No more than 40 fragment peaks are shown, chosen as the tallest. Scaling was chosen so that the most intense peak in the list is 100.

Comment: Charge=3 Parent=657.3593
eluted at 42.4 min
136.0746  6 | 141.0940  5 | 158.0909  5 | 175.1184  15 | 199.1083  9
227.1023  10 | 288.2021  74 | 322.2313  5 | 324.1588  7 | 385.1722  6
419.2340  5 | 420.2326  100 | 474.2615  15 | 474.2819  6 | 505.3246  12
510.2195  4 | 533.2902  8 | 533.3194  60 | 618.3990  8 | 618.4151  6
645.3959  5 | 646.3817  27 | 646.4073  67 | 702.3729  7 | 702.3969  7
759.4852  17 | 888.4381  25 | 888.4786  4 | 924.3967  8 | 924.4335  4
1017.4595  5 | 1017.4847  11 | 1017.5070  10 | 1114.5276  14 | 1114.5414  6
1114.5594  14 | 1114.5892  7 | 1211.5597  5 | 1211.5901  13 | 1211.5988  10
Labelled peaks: 175.1184 (y1); 288.2021 (y2); 474.2615 (y4); 702.3729 (y6); 888.4381 (y8); 1017.4847 (y9); 1114.5414 (y10); 1211.5901 (y11); 420.2326 (b1); 533.3194 (b2); 646.4073 (b3); 759.4852 (b4); 158.0909 (y1-NH3); 505.3246 (a2); 618.4151 (a3); 199.1083 (internal PE-CO); 227.1023 (internal PE); 510.2195 (internal PPEGE)
Match: [+304.2054]-DILIPPEGELDADLR (prob. 99%)
Modified residues: an iTRAQ 8-plex tag on the N-terminus; Theoretical neutral mass: 1969.0675 Da; Error: -5.8 ppm; Explained intensity: 72%; Protein match: Titin (TTN, A0ABI8A553); Protein positions: 21829-21843

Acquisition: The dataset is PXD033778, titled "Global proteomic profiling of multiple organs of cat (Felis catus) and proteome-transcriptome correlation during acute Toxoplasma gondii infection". Sample origin: Felis catus. Sample details: time: 7 days post-infection. Proteins were digested with trypsin. Acquisition was done on TripleTOF 5600.